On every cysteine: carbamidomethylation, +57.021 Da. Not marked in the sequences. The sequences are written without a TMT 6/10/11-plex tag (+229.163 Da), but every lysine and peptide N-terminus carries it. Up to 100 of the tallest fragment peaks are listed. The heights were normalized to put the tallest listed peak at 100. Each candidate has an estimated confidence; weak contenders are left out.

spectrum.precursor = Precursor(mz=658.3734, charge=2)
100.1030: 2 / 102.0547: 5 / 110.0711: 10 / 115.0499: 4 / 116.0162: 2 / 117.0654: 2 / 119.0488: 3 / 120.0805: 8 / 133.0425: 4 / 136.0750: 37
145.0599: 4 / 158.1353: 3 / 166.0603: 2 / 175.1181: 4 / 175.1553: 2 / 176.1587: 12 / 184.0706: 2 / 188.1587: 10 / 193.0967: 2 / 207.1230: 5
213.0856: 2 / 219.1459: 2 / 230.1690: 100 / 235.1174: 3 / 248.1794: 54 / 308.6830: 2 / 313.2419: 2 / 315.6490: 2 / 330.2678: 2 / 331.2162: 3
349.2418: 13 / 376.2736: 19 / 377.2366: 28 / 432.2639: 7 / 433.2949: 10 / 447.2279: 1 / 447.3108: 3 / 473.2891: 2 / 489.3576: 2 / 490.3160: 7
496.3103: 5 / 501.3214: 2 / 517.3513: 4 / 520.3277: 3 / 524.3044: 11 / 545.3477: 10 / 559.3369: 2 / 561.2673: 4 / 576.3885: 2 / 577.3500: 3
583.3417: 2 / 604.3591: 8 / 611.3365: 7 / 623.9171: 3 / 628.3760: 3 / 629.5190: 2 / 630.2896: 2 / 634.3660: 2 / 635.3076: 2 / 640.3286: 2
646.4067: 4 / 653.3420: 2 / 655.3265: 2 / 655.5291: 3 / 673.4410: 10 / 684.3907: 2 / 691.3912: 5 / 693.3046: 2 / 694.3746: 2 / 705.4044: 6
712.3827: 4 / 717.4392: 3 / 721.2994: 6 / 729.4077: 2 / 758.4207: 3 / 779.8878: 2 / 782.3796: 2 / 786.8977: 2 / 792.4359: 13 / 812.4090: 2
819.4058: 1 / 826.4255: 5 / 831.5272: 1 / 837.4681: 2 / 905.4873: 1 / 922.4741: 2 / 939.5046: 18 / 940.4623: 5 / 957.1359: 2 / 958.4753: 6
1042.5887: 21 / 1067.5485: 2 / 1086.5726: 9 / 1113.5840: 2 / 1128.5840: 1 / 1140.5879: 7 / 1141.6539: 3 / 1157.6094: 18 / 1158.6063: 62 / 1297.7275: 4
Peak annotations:
m/z 120.08: imm F
m/z 230.17: intact tag
m/z 349.24: a1
m/z 376.27: y1
m/z 377.24: b1
m/z 473.29: y2-NH3
m/z 490.32: y2
m/z 496.31: a2
m/z 524.30: b2
m/z 583.34: a3
m/z 604.36: y3
m/z 611.34: b3
m/z 684.39: a4
m/z 694.37: b4-H2O
m/z 705.40: y4
m/z 712.38: b4
m/z 792.44: y5
m/z 826.43: b5
m/z 939.50: y6
m/z 940.46: b6
Top candidate: FFSTNNK
P(correct): 0.99
Mods: only the fixed ones | Calculated monoisotopic mass: 1314.7338 Da | Explained intensity: 37% | Backbone bonds with an ion: 6 of 6 | Taxon: Nematostella vectensis

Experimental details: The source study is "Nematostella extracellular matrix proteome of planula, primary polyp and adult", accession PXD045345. The sample originates from Nematostella vectensis. The study defines the extracellular matrix proteome (matrisome) of the sea anemone Nematostella vectensis and how it changes across life stages. Decellularized mesoglea from planula larvae (3 dpf), primary polyps (10 dpf) and adults was analysed in biological triplicates by TMT9plex quantitative proteomics with high pH fractionation. Conditions of this sample: material: decellularized mesoglea (extracellular matrix). The protease used was trypsin. Analysis was carried out on Q Exactive.